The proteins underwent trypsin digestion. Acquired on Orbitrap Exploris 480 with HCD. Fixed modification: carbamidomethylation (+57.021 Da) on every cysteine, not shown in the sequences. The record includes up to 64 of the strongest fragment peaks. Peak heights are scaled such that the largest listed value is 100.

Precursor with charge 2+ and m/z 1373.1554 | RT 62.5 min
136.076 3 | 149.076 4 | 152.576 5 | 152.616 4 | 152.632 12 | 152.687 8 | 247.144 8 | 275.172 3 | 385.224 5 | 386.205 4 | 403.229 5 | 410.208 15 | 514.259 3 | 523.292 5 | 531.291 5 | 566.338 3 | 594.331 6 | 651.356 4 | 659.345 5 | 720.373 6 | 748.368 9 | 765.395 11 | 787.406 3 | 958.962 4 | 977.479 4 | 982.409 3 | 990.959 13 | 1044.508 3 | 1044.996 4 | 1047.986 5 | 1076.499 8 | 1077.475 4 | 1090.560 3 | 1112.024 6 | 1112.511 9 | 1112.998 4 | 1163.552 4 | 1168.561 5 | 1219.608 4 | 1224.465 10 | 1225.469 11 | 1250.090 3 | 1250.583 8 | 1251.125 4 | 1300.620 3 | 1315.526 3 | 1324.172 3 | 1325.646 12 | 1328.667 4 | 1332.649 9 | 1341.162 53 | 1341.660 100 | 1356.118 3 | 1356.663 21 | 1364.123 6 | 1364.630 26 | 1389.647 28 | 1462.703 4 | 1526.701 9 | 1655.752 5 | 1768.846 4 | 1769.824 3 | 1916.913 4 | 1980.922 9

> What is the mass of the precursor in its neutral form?
Take the m/z, subtract 1.00728, multiply what remains by 2, and you get 2744.296 Da.

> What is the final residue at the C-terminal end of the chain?
Lysine, K.

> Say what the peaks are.
136.076 -> immonium Y | 247.144 -> b2 | 275.172 -> y2 | 385.224 -> y3-H2O | 386.205 -> y3-NH3 | 403.229 -> y3 | 410.208 -> b3 | 514.259 -> y4-NH3 | 523.292 -> b4 | 531.291 -> y4 | 566.338 -> a5 | 594.331 -> b5 | 651.356 -> b6 | 659.345 -> y5 | 748.368 -> b7-NH3 | 765.395 -> b7 | 787.406 -> y6 | 958.962 -> y16-CH4SO++ | 977.479 -> b9 | 990.959 -> y16++ | 1047.986 -> y17++ | 1076.499 -> y18++ | 1090.560 -> b10 | 1112.024 -> y19++ | 1163.552 -> y9 | 1168.561 -> y20++ | 1219.608 -> b11 | 1250.090 -> y21++ | 1250.583 -> y21++ M+1 | 1325.646 -> y11-CH4SO | 1328.667 -> a12 | 1341.162 -> precursor-CH4SO++ | 1341.660 -> precursor-CH4SO++ M+1 | 1356.663 -> b12 | 1364.630 -> precursor-NH3++ | 1389.647 -> y11 | 1462.703 -> y12-CH4SO | 1526.701 -> y12 | 1655.752 -> y13 | 1768.846 -> y14 | 1916.913 -> y16-CH4SO | 1980.922 -> y16

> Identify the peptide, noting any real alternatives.
1) VFYLAGNPDIEHPETM[+15.9949]QQQQQQK (almost certain, 99%)

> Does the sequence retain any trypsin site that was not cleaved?
Missed sites: 0.